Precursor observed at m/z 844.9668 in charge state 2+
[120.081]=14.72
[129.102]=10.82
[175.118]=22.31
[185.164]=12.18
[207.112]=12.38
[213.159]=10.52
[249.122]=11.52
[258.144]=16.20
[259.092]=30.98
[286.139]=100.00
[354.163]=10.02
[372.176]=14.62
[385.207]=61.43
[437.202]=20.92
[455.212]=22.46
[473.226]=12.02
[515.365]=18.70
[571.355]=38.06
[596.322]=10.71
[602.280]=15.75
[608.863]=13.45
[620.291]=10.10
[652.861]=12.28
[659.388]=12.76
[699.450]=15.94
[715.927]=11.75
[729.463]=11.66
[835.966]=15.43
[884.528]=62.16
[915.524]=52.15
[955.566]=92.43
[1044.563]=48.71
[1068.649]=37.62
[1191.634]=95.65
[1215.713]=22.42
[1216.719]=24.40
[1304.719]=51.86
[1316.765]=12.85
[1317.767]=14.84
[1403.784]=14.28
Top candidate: DGIVIFEGEVDVLKR
Chance of being right: 99%
Next best: none
Chemical formula: C76H125N19O24 | Monoisotopic mass: 1687.9145 Da | Error: +2.7 ppm | Matched intensity: 50% | Bond coverage: 8 of 14 | Organism: Bacillus atrophaeus
Peaks accounted for:
| m/z | ion |
|---|---|
| 120.081 | F immonium |
| 175.118 | y1 |
| 185.164 | int IV-CO |
| 213.159 | int IV |
| 258.144 | a3 |
| 286.139 | b3 |
| 385.207 | b4 |
| 515.365 | y4 |
| 596.322 | y10++ |
| 652.861 | y11++ |
| 729.463 | y6 |
| 915.524 | y8 |
| 1044.563 | y9 |
| 1191.634 | y10 |
| 1304.719 | y11 |
| 1403.784 | y12 |

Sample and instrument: Source organism: Bacillus atrophaeus ATCC 9372. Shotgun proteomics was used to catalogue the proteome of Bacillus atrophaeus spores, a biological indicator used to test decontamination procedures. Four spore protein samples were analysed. Recorded for this sample: strain: ATCC 9372; material: spores; extract: SDS-PAGE single band, trypsin digest. The digestion used trypsin. MS/MS acquired on Q Exactive HF.